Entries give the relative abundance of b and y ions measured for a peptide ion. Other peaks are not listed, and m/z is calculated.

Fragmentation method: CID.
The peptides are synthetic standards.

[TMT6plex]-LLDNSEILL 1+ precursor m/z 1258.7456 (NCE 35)
- 456.338 (4) <b2>;
- 571.365 (27) <b3>;
- 685.408 (7) <b4>;
- 772.440 (8) <b5>;
- 901.483 (57) <b6>;
- 1014.567 (92) <b7>;
- 1127.651 (100) <b8>

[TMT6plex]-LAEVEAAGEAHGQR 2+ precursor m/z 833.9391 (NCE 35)
- 303.178 (1) <y2>;
- 343.254 (35) <b1>;
- 360.199 (10) <y3>;
- 413.202 (3) <y8(2+)>;
- 414.291 (31) <b2>;
- 448.720 (1) <y9(2+)>;
- 497.258 (15) <y4>;
- 513.242 (2) <y10(2+)>;
- 543.334 (100) <b3>;
- 562.776 (2) <y11(2+)>;
- 568.295 (77) <y5>;
- 627.297 (2) <y12(2+)>;
- 642.402 (46) <b4>;
- 654.343 (11) <b11(2+)>;
- 662.816 (4) <y13(2+)>;
- 682.854 (14) <b12(2+)>;
- 697.338 (10) <y6>;
- 746.883 (26) <b13(2+)>;
- 754.359 (51) <y7>;
- 771.445 (95) <b5>;
- 842.482 (41) <b6>;
- 896.433 (76) <y9>;
- 913.519 (43) <b7>;
- 970.541 (25) <b8>;
- 1025.476 (67) <y10>;
- 1099.583 (72) <b9>;
- 1124.544 (77) <y11>;
- 1170.620 (35) <b10>;
- 1253.587 (36) <y12>;
- 1307.679 (13) <b11>;
- 1324.624 (68) <y13>;
- 1364.701 (4) <b12>;
- 1492.759 (18) <b13>

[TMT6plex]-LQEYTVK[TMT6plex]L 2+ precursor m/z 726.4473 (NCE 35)
- 343.254 (21) <b1>;
- 345.242 (1) <y4(2+)>;
- 471.313 (16) <b2>;
- 489.360 (26) <y2>;
- 491.295 (1) <y6(2+)>;
- 555.324 (2) <y7(2+)>;
- 588.428 (14) <y3>;
- 600.355 (30) <b3>;
- 660.900 (100) <b7(2+)>;
- 689.476 (19) <y4>;
- 763.419 (12) <b4>;
- 852.539 (30) <y5>;
- 864.466 (12) <b5>;
- 963.535 (18) <b6>;
- 981.582 (18) <y6>;
- 1109.640 (29) <y7>

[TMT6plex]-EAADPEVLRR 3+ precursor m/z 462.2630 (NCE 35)
- 175.119 (1) <y1>;
- 272.190 (3) <y4(2+)>;
- 385.238 (100) <y6(2+)>;
- 605.835 (2) <b9(2+)>;
- 616.314 (41) <b4>

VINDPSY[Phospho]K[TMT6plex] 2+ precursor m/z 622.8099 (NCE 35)
- 213.160 (9) <b2>;
- 327.203 (10) <b3>;
- 376.276 (36) <y1>;
- 402.199 (92) <y4(2+)>;
- 442.230 (42) <b4>;
- 459.712 (13) <y5(2+)>;
- 516.734 (91) <y6(2+)>;
- 539.282 (8) <b5>;
- 573.276 (20) <y7(2+)>;
- 619.305 (2) <y2>;
- 706.337 (6) <y3>;
- 803.390 (100) <y4>;
- 869.344 (6) <b7>;
- 918.417 (28) <y5>;
- 1032.460 (8) <y6>

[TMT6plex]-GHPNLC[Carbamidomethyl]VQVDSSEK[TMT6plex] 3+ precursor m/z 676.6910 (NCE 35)
- 287.192 (1) <b1>;
- 318.177 (8) <b4(2+)>;
- 374.719 (9) <b5(2+)>;
- 376.276 (26) <y1>;
- 397.708 (2) <y5(2+)>;
- 424.251 (19) <b2>;
- 447.243 (4) <y6(2+)>;
- 454.734 (22) <b6(2+)>;
- 504.268 (26) <b7(2+)>;
- 505.318 (24) <y2>;
- 511.272 (4) <y7(2+)>;
- 521.303 (2) <b3>;
- 560.806 (7) <y8(2+)>;
- 568.298 (100) <b8(2+)>;
- 592.350 (21) <y3>;
- 617.832 (44) <b9(2+)>;
- 635.346 (7) <b4>;
- 640.821 (16) <y9(2+)>;
- 679.382 (3) <y4>;
- 697.363 (1) <y10(2+)>;
- 718.861 (14) <b11(2+)>;
- 748.430 (9) <b5>;
- 754.385 (4) <y11(2+)>;
- 762.377 (8) <b12(2+)>;
- 794.409 (60) <y5>;
- 802.911 (17) <y12(2+)>;
- 826.899 (21) <b13(2+)>;
- 871.441 (1) <y13(2+)>;
- 893.478 (24) <y6>;
- 908.461 (5) <b6>;
- 1007.529 (9) <b7>;
- 1021.536 (13) <y7>;
- 1120.605 (4) <y8>;
- 1135.588 (2) <b8>;
- 1280.635 (1) <y9>

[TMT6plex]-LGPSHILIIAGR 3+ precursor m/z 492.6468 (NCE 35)
- 232.140 (3) <y2>;
- 303.178 (8) <y3>;
- 361.213 (100) <b5(2+)>;
- 378.261 (1) <y7(2+)>;
- 400.276 (2) <b2>;
- 416.262 (23) <y4>;
- 417.755 (74) <b6(2+)>;
- 446.790 (3) <y8(2+)>;
- 474.297 (2) <b7(2+)>;
- 529.346 (45) <y5>;
- 530.839 (29) <b8(2+)>;
- 567.343 (2) <y11(2+)>;
- 584.361 (14) <b4>;
- 587.381 (8) <b9(2+)>;
- 622.900 (6) <b10(2+)>;
- 642.430 (73) <y6>;
- 651.411 (1) <b11(2+)>;
- 721.419 (16) <b5>;
- 755.514 (16) <y7>

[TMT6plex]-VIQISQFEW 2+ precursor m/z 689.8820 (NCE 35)
- 205.097 (17) <y1>;
- 329.239 (11) <b1>;
- 334.140 (17) <y2>;
- 442.323 (31) <b2>;
- 481.208 (35) <y3>;
- 570.381 (43) <b3>;
- 609.267 (11) <y4>;
- 683.465 (62) <b4>;
- 696.299 (5) <y5>;
- 770.497 (28) <b5>;
- 809.383 (12) <y6>;
- 898.556 (100) <b6>;
- 937.441 (14) <y7>;
- 1045.624 (57) <b7>;
- 1050.526 (3) <y8>;
- 1174.667 (72) <b8>

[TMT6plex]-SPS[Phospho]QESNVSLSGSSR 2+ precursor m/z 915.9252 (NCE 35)
- 262.151 (1) <y2>;
- 317.202 (25) <b1>;
- 406.204 (6) <y4>;
- 414.255 (15) <b2>;
- 493.237 (26) <y5>;
- 561.773 (9) <y11(2+)>;
- 606.321 (7) <y6>;
- 693.353 (45) <y7>;
- 709.312 (8) <b4>;
- 757.828 (14) <y14(2+)>;
- 792.421 (13) <y8>;
- 838.355 (41) <b5>;
- 906.464 (100) <y9>;
- 925.387 (4) <b6>;
- 993.496 (41) <y10>;
- 1039.429 (11) <b7>;
- 1122.539 (15) <y11>;
- 1138.498 (11) <b8>;
- 1225.530 (2) <b9>;
- 1250.597 (56) <y12>;
- 1338.614 (7) <b10>;
- 1417.595 (33) <y13>;
- 1482.667 (1) <b12>;
- 1514.648 (30) <y14>;
- 1656.732 (3) <b14>

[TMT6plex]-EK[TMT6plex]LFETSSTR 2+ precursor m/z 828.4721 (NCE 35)
- 276.167 (3) <y2>;
- 359.213 (12) <b1>;
- 363.199 (4) <y3>;
- 450.231 (6) <y4>;
- 551.278 (100) <y5>;
- 553.337 (12) <b5(2+)>;
- 603.860 (7) <b6(2+)>;
- 647.376 (18) <b7(2+)>;
- 649.369 (100) <y9(2+)>;
- 680.321 (10) <y6>;
- 690.892 (25) <b8(2+)>;
- 716.471 (32) <b2>;
- 741.416 (44) <b9(2+)>;
- 829.555 (4) <b3>;
- 940.473 (18) <y8>;
- 976.623 (20) <b4>;
- 1105.666 (87) <b5>;
- 1206.714 (10) <b6>;
- 1293.745 (6) <b7>;
- 1297.731 (17) <y9>;
- 1380.777 (5) <b8>;
- 1481.825 (26) <b9>

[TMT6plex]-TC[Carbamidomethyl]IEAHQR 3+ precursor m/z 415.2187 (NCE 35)
- 175.119 (15) <y1>;
- 220.622 (31) <y3(2+)>;
- 256.140 (58) <y4(2+)>;
- 303.178 (56) <y2>;
- 320.662 (7) <y5(2+)>;
- 331.218 (6) <b1>;
- 377.204 (5) <y6(2+)>;
- 440.236 (100) <y3>;
- 457.219 (20) <y7(2+)>;
- 471.239 (17) <b6(2+)>;
- 491.249 (91) <b2>;
- 511.274 (94) <y4>;
- 535.269 (12) <b7(2+)>;
- 604.333 (48) <b3>;
- 640.316 (56) <y5>;
- 733.375 (46) <b4>;
- 804.412 (19) <b5>

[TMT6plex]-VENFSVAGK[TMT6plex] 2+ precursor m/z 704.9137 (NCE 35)
- 329.239 (34) <b1>;
- 376.276 (22) <y1>;
- 433.297 (63) <y2>;
- 458.281 (57) <b2>;
- 504.334 (100) <y3>;
- 572.324 (56) <b3>;
- 603.403 (38) <y4>;
- 690.435 (78) <y5>;
- 719.393 (41) <b4>;
- 806.425 (59) <b5>;
- 837.503 (48) <y6>;
- 905.493 (53) <b6>;
- 951.546 (87) <y7>;
- 976.530 (58) <b7>;
- 1033.552 (19) <b8>;
- 1080.589 (86) <y8>

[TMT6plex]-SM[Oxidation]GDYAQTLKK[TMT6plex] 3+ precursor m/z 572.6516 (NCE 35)
- 188.642 (1) <y1(2+)>;
- 252.689 (4) <y2(2+)>;
- 309.231 (5) <y3(2+)>;
- 317.202 (3) <b1>;
- 359.755 (8) <y4(2+)>;
- 376.276 (47) <y1>;
- 423.784 (5) <y5(2+)>;
- 459.303 (6) <y6(2+)>;
- 464.238 (4) <b2>;
- 504.371 (40) <y2>;
- 521.259 (7) <b3>;
- 540.834 (100) <y7(2+)>;
- 598.348 (6) <y8(2+)>;
- 617.455 (15) <y3>;
- 626.859 (3) <y9(2+)>;
- 636.286 (16) <b4>;
- 670.840 (5) <b10(2+)>;
- 700.376 (2) <y10(2+)>;
- 718.502 (10) <y4>;
- 799.349 (12) <b5>;
- 846.561 (2) <y5>;
- 870.386 (14) <b6>;
- 917.598 (1) <y6>;
- 998.445 (4) <b7>;
- 1099.493 (3) <b8>;
- 1212.577 (1) <b9>

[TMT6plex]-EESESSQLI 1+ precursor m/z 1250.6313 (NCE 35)
- 359.213 (1) <b1>;
- 460.277 (2) <y4>;
- 488.255 (10) <b2>;
- 547.309 (2) <y5>;
- 575.287 (5) <b3>;
- 676.351 (6) <y6>;
- 704.330 (23) <b4>;
- 763.383 (4) <y7>;
- 791.362 (17) <b5>;
- 878.394 (17) <b6>;
- 1006.453 (78) <b7>;
- 1119.537 (100) <b8>